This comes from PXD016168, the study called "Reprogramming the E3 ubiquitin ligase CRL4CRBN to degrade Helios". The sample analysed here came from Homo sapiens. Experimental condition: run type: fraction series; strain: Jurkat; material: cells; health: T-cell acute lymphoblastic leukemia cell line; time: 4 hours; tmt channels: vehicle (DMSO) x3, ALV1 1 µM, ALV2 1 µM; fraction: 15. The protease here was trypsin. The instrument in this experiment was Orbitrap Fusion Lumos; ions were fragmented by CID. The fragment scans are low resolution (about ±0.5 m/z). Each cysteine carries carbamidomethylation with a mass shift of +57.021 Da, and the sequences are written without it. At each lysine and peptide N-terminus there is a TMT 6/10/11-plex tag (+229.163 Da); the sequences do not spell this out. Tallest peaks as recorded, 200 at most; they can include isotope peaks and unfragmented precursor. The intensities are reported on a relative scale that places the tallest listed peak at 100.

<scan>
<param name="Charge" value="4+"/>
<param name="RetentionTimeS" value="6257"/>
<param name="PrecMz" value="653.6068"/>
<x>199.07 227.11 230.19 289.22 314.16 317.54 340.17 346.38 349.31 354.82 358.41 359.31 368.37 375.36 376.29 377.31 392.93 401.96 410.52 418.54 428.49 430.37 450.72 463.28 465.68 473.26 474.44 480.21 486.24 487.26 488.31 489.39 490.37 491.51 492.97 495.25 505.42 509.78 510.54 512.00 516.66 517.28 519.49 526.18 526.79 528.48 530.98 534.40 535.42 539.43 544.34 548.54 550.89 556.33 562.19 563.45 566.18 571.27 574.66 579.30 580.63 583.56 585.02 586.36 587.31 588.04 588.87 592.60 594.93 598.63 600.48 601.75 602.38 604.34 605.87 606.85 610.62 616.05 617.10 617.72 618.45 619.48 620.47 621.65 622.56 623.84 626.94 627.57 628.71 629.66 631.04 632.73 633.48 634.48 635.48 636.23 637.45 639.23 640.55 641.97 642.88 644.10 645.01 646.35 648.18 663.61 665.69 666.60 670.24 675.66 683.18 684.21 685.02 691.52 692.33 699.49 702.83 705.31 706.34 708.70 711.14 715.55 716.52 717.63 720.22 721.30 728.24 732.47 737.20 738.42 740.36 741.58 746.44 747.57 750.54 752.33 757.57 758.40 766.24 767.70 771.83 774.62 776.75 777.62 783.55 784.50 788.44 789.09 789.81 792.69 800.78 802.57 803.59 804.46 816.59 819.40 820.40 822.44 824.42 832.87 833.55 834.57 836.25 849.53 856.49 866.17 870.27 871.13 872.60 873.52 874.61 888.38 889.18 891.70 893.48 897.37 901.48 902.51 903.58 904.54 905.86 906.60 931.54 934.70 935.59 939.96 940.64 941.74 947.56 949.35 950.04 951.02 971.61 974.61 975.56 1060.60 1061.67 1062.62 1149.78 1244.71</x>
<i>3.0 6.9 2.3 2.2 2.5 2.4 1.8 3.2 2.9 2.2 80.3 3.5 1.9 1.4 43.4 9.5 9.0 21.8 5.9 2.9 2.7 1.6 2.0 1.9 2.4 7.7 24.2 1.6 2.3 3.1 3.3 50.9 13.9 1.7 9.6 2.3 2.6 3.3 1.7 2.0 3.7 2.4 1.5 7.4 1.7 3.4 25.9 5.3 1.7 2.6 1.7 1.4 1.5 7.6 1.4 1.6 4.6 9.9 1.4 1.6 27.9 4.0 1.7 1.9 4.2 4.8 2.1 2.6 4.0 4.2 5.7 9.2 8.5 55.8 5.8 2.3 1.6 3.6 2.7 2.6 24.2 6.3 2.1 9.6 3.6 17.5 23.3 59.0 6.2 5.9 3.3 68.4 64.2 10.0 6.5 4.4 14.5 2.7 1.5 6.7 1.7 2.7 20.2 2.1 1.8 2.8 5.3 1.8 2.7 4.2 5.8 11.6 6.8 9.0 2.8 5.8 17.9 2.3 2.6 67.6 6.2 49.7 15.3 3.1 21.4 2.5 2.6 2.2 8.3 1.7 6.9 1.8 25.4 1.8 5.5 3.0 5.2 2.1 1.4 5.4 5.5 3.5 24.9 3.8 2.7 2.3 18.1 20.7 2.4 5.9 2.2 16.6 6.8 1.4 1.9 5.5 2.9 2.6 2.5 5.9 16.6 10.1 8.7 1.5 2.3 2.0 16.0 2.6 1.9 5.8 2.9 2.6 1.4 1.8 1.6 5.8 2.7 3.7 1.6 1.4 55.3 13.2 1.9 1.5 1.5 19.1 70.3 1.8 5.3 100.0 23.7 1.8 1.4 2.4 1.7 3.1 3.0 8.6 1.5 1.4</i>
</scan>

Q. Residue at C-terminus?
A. The residue is lysine (K).

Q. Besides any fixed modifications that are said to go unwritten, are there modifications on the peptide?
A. No, nothing to report.

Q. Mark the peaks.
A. y4++ or y1-H2O at 358.41, y1 at 376.29, y1 13C at 377.31, y5++ at 401.96, b6++ or y11-H2O+++ at 474.44, b2 at 487.26, y2 at 489.39, y2 13C at 490.37, b7++ at 530.98, b13+++ at 580.63, b14+++ at 604.34, y3 at 618.45, y3 13C at 619.48, b15+++ at 633.48, y10++ at 684.21, b10++ or b4 at 691.52, b17+++ at 708.70, y4 at 715.55, y4 13C at 716.52, y11++ or b11++ at 720.22, y12++ at 776.75, b12++ at 788.44, y5 at 802.57, y5 13C at 803.59, b5 at 819.40, b5 13C at 820.40, b13++ at 870.27, y6 at 873.52, y6 13C at 874.61, b14++ at 905.86, b15-H2O++ at 939.96, b6 at 947.56, b15++ at 949.35, b7 at 1060.60

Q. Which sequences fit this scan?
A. EQFGQQLLAHGHYASPEIK
Chance of being right: 99%
Runners-up: none close

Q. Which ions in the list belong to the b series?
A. b2, b5, b6, b7, b12, b13, b14, b15 and b17.

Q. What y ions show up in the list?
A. y1, y2, y3, y4, y5, y6, y10 and y12.

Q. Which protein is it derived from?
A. Spectrin alpha chain, non-erythrocytic 1 (SPTAN1, Q13813), residues 1399 to 1417.